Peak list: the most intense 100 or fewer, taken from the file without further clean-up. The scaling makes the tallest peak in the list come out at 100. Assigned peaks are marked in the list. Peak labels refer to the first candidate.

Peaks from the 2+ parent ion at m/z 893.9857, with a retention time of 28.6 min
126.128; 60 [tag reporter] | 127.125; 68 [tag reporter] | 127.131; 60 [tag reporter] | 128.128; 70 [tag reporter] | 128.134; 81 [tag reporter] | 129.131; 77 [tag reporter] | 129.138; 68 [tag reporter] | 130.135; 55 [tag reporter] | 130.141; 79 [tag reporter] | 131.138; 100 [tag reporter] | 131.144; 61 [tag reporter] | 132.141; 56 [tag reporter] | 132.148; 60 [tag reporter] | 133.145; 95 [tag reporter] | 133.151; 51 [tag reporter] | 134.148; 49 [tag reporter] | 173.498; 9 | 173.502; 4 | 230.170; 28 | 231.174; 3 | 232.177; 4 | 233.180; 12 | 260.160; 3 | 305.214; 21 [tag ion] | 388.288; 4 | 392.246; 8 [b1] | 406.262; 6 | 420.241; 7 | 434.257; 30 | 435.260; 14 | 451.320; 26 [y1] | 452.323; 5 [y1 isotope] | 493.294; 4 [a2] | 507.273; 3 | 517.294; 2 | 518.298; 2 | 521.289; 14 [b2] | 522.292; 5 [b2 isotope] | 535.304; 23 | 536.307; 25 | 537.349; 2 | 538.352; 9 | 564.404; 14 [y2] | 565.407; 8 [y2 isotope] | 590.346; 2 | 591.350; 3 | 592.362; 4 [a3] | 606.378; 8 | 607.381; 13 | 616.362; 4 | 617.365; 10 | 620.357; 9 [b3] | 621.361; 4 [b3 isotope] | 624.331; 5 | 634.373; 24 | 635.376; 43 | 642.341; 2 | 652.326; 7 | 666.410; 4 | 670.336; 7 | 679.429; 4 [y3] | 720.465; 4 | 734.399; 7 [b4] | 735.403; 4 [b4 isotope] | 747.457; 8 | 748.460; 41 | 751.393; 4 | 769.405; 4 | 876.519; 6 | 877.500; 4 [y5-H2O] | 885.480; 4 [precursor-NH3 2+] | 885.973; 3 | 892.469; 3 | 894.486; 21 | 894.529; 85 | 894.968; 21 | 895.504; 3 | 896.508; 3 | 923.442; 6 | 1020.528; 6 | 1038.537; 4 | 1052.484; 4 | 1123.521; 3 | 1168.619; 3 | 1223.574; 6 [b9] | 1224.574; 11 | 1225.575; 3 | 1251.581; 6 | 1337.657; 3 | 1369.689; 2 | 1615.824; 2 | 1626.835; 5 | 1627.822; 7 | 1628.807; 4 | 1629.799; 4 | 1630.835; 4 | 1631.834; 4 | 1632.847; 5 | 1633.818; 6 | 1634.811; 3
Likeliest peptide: [TMTpro]-SEVNGTSEDIK[TMTpro] 0.99
Monoisotopic mass: 1785.9606 Da
Bond coverage: 7 of 10
Precursor neutral mass: 1785.957 Da

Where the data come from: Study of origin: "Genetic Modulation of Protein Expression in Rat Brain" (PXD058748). Sample origin: Rattus norvegicus. Protease used: trypsin. The instrument was Orbitrap Fusion, and the fragmentation method was HCD.